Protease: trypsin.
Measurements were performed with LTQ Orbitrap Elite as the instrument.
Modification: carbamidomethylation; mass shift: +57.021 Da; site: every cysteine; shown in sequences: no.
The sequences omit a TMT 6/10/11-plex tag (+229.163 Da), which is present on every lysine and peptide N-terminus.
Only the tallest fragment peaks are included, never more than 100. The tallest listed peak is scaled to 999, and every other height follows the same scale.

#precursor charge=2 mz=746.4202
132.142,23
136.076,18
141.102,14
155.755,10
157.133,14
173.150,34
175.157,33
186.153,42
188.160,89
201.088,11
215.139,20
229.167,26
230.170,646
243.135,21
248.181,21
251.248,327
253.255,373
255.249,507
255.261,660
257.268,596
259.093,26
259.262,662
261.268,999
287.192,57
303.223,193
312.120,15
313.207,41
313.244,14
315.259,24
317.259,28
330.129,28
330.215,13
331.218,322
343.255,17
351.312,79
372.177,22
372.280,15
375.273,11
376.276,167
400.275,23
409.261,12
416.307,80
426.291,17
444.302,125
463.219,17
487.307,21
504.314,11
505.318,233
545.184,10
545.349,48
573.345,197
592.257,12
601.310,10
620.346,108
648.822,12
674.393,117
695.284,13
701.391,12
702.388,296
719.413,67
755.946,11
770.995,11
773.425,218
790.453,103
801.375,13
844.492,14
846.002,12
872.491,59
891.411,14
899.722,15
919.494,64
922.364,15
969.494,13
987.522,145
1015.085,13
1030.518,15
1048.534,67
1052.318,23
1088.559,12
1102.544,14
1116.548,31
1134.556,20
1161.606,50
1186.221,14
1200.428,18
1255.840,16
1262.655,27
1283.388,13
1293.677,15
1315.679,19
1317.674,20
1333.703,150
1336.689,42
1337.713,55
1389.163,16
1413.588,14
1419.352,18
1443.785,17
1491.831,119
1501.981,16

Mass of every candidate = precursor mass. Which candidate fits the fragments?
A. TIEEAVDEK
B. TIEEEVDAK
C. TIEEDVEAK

Option: A; peptide: TIEEAVDEK.

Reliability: 99%
Matched peaks: 376.28 y1 +K, 505.32 y2 +E, 620.35 y3 +D, 719.41 y4 +V, 790.45 y5 +A, 919.49 y6 +E, 1048.53 y7 +E, 331.22 b1 +T, 444.30 b2 +I, 573.35 b3 +E, 702.39 b4 +E, 773.43 b5 +A, 872.49 b6 +V, 987.52 b7 +D, 487.31 y2-H2O, 1030.52 y7-H2O, 426.29 b2-H2O, 303.22 a1, 416.31 a2, 545.35 a3, 674.39 a4, 1491.83 parent, 312.12 internal EEA-H2O, 330.13 internal EEA, 372.18 internal IEE, 230.17 cleaved tag